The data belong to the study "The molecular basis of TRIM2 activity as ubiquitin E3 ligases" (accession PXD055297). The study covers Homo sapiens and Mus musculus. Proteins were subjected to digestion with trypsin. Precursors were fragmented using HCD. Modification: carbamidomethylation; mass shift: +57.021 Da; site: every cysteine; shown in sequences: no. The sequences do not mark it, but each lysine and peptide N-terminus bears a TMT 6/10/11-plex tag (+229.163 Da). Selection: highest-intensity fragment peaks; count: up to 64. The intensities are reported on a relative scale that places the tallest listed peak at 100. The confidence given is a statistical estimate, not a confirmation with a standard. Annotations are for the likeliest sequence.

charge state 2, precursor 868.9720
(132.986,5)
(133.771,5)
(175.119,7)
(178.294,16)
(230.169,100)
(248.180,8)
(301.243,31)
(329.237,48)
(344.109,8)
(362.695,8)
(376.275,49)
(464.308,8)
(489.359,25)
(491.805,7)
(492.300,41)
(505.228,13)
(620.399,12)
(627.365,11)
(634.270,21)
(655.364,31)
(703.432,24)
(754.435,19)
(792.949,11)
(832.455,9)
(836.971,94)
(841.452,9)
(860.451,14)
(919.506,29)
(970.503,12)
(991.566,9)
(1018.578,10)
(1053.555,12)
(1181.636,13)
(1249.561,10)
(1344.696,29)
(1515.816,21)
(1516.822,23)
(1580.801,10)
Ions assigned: 230.169: cleaved tag | 301.243: a1 | 329.237: b1 | 376.275: y1 | 464.308: a2 | 489.359: y2 | 492.300: b2 | 620.399: y3 | 627.365: a3 | 655.364: b3 | 703.432: y4-CH4SO | 754.435: b4 | 836.971: p-CH4SO²⁺ | 860.451: p-NH3²⁺ | 919.506: y6-CH4SO | 970.503: b6 | 1018.578: y7-CH4SO | 1181.636: y8-CH4SO | 1344.696: y9-CH4SO
Proposed sequence: VYYVSEM[Oxidation]MLK (high)
Elemental formula: C74[13C]8H131N13[15N]2O21S2; Theoretical neutral mass: 1735.9294 Da; Matched intensity: 74%; Backbone bonds with an ion: 8 of 9; Stretches of unproven order: S5-E6